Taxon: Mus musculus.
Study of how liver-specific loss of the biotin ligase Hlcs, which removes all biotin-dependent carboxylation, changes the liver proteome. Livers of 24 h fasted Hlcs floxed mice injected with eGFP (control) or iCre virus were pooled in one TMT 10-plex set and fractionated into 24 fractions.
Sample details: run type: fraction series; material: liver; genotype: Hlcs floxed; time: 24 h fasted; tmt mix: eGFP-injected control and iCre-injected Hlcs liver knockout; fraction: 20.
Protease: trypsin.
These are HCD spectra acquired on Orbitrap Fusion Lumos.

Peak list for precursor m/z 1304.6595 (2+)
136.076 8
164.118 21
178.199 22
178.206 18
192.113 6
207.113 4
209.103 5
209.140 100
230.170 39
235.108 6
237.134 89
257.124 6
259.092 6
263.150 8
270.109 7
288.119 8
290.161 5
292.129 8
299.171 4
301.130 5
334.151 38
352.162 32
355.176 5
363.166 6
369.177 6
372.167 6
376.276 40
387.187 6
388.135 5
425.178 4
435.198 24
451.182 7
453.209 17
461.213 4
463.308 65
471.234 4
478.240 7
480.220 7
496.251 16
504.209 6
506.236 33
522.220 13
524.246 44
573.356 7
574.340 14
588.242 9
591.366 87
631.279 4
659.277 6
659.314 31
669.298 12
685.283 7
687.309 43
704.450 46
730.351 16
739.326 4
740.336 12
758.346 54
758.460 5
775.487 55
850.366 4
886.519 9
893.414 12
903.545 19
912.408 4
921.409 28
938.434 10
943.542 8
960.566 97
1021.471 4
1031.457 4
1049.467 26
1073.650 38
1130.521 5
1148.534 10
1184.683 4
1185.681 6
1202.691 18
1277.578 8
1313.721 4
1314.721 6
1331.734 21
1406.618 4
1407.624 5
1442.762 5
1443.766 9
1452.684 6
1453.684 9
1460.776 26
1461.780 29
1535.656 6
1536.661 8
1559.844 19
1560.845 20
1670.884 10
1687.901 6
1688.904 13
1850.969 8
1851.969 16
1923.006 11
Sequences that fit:
- HVDTAYAYQVEEEIGQAIQSK(tmt) (confidence 99%)
Modifications: a TMT 6/10/11-plex tag on K21
Elemental formula: C112[13C]4H179N28[15N]O39
Calculated monoisotopic mass: 2607.3020 Da
Explained intensity: 87%
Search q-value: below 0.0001
Neutral mass: 2607.304 Da
Assigned peaks: y1 376.276; y2 463.308; y3 591.366; y4 704.450; y5 775.487; y6 903.545; y7 960.566; y8 1073.650; y9 1202.691; y10 1331.734; y11 1460.776; y12 1559.844; y13 1687.901; y14 1850.969; b2 237.134; b3 352.162; b4 453.209; b5 524.246; b6 687.309; b7 758.346; b8 921.409; b9 1049.467; b10 1148.534; b11 1277.578; b12 1406.618; b13 1535.656; y3-18 573.356; y3-17 574.340; y5-17 758.460; y6-17 886.519; y7-17 943.542; y9-18 1184.683; y10-18 1313.721; y11-18 1442.762; y13-17 1670.884; b3-18 334.151; b4-18 435.198; b5-18 506.236; b6-18 669.298; b7-18 740.336; b9-18 1031.457; b10-18 1130.521; a2 209.140; a5 496.251; a6 659.314; a7 730.351; a8 893.414; a9 1021.471; int. AY-28 207.113; int. AY 235.108; int. GQA 257.124; int. EE 259.092; int. DTA-18 270.109; int. DTA 288.119; int. YQ 292.129; int. IGQ 299.171; int. AYQ 363.166; int. VDTA 387.187; int. EEE 388.135; int. DTAY 451.182; immonium Y 136.076; tag ion 230.170; y9-18 M+1 1185.681; y10-18 M+1 1314.721; b12 M+1 1407.624; y11-18 M+1 1443.766; y11 M+1 1461.780; b13 M+1 1536.661; y12 M+1 1560.845; y13 M+1 1688.904; y14 M+1 1851.969